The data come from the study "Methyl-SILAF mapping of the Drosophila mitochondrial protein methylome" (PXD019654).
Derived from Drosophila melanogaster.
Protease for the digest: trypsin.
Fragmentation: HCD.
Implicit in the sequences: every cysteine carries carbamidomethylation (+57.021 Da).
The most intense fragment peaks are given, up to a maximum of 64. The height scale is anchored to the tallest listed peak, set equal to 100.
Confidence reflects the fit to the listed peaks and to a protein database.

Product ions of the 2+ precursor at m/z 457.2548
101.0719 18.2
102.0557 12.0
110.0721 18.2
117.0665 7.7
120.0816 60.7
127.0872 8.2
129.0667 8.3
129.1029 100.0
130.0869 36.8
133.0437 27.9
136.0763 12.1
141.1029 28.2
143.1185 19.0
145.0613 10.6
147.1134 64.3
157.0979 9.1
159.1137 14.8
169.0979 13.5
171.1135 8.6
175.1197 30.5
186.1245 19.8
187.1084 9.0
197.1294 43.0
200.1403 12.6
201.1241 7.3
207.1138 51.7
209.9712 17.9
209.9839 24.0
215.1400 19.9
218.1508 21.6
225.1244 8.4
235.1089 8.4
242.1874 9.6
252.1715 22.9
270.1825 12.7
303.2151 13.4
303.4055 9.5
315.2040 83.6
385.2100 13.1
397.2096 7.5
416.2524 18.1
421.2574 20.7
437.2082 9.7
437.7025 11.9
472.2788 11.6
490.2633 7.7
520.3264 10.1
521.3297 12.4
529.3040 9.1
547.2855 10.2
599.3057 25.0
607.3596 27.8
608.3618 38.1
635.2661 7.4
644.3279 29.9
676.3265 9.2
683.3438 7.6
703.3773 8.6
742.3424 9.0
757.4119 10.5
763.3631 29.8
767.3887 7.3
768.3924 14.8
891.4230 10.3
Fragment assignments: {"147.1134": "y1 +K", "218.1508": "y2 +A", "315.2040": "y3 +P", "529.3040": "y5 +VD", "644.3279": "y6 +D", "757.4119": "y7 +L", "157.0979": "b1 +(fo)-K", "270.1825": "b2 +L", "385.2100": "b3 +D", "599.3057": "b5 +VD", "130.0869": "y1-17", "200.1403": "y2-18", "201.1241": "y2-17", "252.1715": "b2-18", "129.1029": "a1", "242.1874": "a2"}
Possible identities:
1. (fo)-KLDVDPAK, fairly confident
Mods: formylation on the N-terminus; Theoretical neutral mass: 912.4916 Da; Intensity explained: 37%; Cleavages seen: 6 of 7; From protein: Acetyl-CoA acetyltransferase 1, isoform A (Acat1, Q9W3N9); Residues: 349-356; Taxon: Drosophila melanogaster